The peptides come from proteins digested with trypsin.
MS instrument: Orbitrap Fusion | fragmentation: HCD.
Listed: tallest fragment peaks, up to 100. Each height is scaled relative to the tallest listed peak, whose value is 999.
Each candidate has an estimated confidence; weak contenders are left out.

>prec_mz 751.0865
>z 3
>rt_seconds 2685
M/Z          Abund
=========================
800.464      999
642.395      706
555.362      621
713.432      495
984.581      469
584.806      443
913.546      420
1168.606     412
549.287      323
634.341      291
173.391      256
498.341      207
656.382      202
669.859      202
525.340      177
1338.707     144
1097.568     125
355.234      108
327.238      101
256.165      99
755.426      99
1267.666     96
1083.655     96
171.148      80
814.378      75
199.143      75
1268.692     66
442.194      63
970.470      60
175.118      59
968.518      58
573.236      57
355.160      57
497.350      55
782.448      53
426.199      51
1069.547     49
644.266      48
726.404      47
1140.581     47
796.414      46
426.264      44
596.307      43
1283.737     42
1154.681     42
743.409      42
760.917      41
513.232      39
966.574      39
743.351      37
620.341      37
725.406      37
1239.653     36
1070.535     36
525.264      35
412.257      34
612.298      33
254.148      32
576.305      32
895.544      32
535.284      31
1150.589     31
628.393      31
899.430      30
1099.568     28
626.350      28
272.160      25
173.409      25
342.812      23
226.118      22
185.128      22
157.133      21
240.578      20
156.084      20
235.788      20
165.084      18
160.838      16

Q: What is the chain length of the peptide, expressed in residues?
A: Length: 23 residues.

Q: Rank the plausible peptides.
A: VVGVGIMSPQEAVALSASGPILR
Match probability: 0.99
Could also be: -

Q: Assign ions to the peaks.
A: 800.464 (y8), 642.395 (y6), 555.362 (y5), 713.432 (y7), 984.581 (y10), 913.546 (y9), 1168.606 (b12), 498.341 (y4), 656.382 (b7), 525.340 (b6), 1338.707 (b14), 1097.568 (b11), 355.234 (b4), 327.238 (a4), 256.165 (b3), 1267.666 (b13), 1083.655 (y11), 171.148 (a2), 199.143 (b2), 442.194 (SPQE internal), 175.118 (y1), 968.518 (b10), 355.160 (PQE internal), 782.448 (y8-H2O), 426.199 (PQEA internal), 596.307 (PQEAVA internal), 1283.737 (y13), 1154.681 (y12), 743.409 (b8), 966.574 (y10-H2O), 725.406 (b8-H2O), 525.264 (PQEAV internal), 412.257 (b5), 254.148 (ALS-H2O internal), 895.544 (y9-H2O), 1150.589 (b12-H2O), 272.160 (ALS internal), 226.118 (PQ internal), 185.128 (AL internal), 157.133 (AL-CO internal)

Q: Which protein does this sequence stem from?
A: NADH-quinone oxidoreductase subunit D (nqo4, A0A0D8FXH2), residues 259 to 281.